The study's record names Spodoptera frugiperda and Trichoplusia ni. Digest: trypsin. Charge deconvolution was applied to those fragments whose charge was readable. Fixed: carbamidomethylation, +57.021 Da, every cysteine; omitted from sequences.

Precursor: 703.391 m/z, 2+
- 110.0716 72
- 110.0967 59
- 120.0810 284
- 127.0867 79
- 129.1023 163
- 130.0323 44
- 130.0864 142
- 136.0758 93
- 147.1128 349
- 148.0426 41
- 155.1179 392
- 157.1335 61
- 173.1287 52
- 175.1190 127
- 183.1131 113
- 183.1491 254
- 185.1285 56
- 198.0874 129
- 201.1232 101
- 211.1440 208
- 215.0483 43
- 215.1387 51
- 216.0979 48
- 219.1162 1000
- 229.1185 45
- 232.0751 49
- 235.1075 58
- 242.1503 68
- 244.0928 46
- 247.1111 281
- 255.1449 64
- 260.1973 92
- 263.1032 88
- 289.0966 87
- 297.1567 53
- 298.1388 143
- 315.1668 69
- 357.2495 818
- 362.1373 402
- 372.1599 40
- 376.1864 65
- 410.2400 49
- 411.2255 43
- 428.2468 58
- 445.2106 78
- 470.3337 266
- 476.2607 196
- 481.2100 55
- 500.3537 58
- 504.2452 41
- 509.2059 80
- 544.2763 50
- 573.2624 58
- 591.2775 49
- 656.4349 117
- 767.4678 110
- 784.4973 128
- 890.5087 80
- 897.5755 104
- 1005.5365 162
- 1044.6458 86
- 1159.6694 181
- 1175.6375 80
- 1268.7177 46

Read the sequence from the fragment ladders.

The precursor sits at m/z 703.391 with charge 2+, so the neutral mass is 1404.767 Da.

The y series is read from the C-terminus and starts from water plus a proton (19.018):
y1 147.1128: +128.0950 = K
y2 260.1973: +113.0845 = L/I
y3 357.2495: +97.0522 = P
y4 470.3337: +113.0842 = L/I
y6 656.4349: +186.1012 = possibly S + V (order not shown)
y7 784.4973: +128.0624 = Q
y8 897.5755: +113.0782 = L/I
y9 1044.6458: +147.0703 = F
y10 1159.6694: +115.0236 = D
Remaining mass between the last y ion and MH+: 246.11 = possibly M(+15.99) + V (order not shown)

b ladder from the N-terminus, baseline proton = 1.007:
b2 247.1111: +246.1038 = possibly M(+15.99) + V (order not shown)
b3 362.1373: +115.0262 = D
b4 509.2059: +147.0686 = F

Sequence with mass gaps: <246.1038>DFLQ<186.1012>LPLK. Any L could be I.

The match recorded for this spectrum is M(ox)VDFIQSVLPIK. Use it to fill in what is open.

M(ox)V weighs 246.104, for the gap of 246.1038.
SV weighs 186.100, for the gap of 186.1012.
Total: 1404.769 Da calculated, 1404.767 Da from the precursor.

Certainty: very strong, 99%
Peak labels: 147.1128 is y1 | 260.1973 is y2 | 357.2495 is y3 | 470.3337 is y4 | 656.4349 is y6 | 784.4973 is y7 | 897.5755 is y8 | 1044.6458 is y9 | 1159.6694 is y10 | 247.1111 is b2 | 362.1373 is b3 | 509.2059 is b4 | 129.1023 is y1-H2O | 130.0864 is y1-NH3 | 767.4678 is y7-NH3 | 183.1131 is b2-CH4SO | 298.1388 is b3-CH4SO | 445.2106 is b4-CH4SO | 219.1162 is a2 | 481.2100 is a4 | 183.1491 is int LP-CO | 198.0874 is int QS-H2O | 211.1440 is int LP | 216.0979 is int QS | 235.1075 is int DF-CO | 242.1503 is int IQ | 263.1032 is int DF | 297.1567 is int QSV-H2O | 315.1668 is int QSV | 376.1864 is int DFI | 428.2468 is int IQSV | 504.2452 is int DFIQ | 120.0810 is imm F